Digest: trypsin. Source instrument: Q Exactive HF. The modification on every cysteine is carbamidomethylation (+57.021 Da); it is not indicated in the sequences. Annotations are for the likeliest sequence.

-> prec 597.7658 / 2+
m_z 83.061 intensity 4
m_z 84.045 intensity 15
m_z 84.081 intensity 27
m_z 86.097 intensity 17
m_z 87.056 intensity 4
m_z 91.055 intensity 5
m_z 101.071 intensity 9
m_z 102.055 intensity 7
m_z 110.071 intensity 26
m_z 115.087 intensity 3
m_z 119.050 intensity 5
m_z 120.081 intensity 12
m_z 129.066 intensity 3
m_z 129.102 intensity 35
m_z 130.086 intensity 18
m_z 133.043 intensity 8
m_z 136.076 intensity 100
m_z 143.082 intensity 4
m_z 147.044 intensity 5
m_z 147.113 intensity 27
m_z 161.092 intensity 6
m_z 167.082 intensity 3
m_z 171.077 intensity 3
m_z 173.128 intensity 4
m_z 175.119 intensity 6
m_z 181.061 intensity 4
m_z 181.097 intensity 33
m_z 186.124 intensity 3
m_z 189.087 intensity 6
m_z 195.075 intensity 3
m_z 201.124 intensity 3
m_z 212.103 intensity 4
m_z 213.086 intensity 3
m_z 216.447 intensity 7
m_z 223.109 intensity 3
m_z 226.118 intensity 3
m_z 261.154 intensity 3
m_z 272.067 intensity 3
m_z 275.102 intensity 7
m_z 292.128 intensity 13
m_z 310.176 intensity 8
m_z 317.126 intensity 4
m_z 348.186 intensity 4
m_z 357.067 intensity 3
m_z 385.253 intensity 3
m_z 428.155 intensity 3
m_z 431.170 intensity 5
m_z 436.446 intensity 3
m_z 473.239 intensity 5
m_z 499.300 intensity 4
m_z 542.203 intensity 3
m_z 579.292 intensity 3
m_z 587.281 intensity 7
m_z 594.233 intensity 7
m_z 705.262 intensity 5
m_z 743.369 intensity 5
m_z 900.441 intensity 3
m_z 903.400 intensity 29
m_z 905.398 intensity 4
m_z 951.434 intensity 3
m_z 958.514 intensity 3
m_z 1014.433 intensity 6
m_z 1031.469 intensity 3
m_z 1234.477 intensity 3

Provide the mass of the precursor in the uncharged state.
1193.517 Da; that is (m/z − 1.00728) times 2.

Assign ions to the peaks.
84.045: imm Q-NH3
84.081: imm K-NH3
87.056: imm N
101.071: imm Q
129.102: y1-H2O
130.086: y1-NH3
133.043: imm C(cam)
136.076: imm Y
147.113: y1
275.102: b2-NH3
292.128: b2
310.176: y2
317.126: int. CK[Formyl]
431.170: int. CK[Formyl]N
473.239: y3
587.281: y4
594.233: int. CK[Formyl]NY
705.262: b5-NH3
743.369: y5
903.400: y6
1014.433: y7-NH3
1031.469: y7

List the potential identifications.
YQCK[Formyl]NYYK
Match probability: 0.90